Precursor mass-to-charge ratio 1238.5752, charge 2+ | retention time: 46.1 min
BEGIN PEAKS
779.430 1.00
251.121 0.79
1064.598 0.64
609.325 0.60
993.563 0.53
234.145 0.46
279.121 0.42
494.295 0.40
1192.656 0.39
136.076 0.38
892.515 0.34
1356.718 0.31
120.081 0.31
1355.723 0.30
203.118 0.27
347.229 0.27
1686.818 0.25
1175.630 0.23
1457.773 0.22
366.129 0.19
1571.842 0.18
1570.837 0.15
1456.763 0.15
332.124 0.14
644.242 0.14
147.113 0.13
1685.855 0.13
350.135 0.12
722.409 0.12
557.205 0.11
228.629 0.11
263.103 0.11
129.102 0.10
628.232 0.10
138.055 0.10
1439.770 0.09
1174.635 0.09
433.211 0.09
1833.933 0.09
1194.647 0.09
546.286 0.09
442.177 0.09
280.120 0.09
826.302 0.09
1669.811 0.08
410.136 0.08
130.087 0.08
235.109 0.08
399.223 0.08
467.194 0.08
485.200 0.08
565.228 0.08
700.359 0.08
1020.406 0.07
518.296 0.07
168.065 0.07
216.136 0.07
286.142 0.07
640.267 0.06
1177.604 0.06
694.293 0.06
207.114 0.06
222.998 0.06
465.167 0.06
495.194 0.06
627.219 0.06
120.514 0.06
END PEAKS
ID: FMYDSFDNTYQATIGIDFLSK
Assignment confidence: 99%
Mods: none; Theoretical neutral mass: 2475.1304 Da; Mass error: +2.2 ppm; Matched intensity: 78%; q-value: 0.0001; Precursor neutral mass: 2475.136 Da; Order not fixed by the main ion series: F1-M2, D7-N8
Peak labels: 147.113 y1, 234.145 y2, 347.229 y3, 494.295 y4, 609.325 y5, 722.409 y6, 779.430 y7, 892.515 y8, 993.563 y9, 1064.598 y10, 1192.656 y11, 1355.723 y12, 1456.763 y13, 1685.855 y15, 279.121 b2, 442.177 b3, 557.205 b4, 644.242 b5, 129.102 y1-H2O, 130.087 y1-NH3, 216.136 y2-H2O, 1174.635 y11-H2O, 1175.630 y11-NH3, 251.121 a2, 207.114 int SF-CO, 235.109 int SF, 263.103 int FD, 286.142 int GID, 332.124 int DSF-H2O, 350.135 int DSF, 366.129 int YDS, 399.223 int IGID, 410.136 int MYD, 433.211 int GIDF, 120.081 Imm-F, 136.076 Imm-Y, 1356.718 y12 13C, 1457.773 y13 13C

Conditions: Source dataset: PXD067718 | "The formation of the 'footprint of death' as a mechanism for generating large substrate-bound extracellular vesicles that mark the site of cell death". Sample organism: Homo sapiens. Recorded for this sample: strain: A431; treatment: BH3-mimetic cocktail (ABT-737 plus S63845); dose: 2.5 µM ABT-737, 0.5 µM S63845. Proteins were proteolysed with trypsin. Acquired on Orbitrap Eclipse with HCD.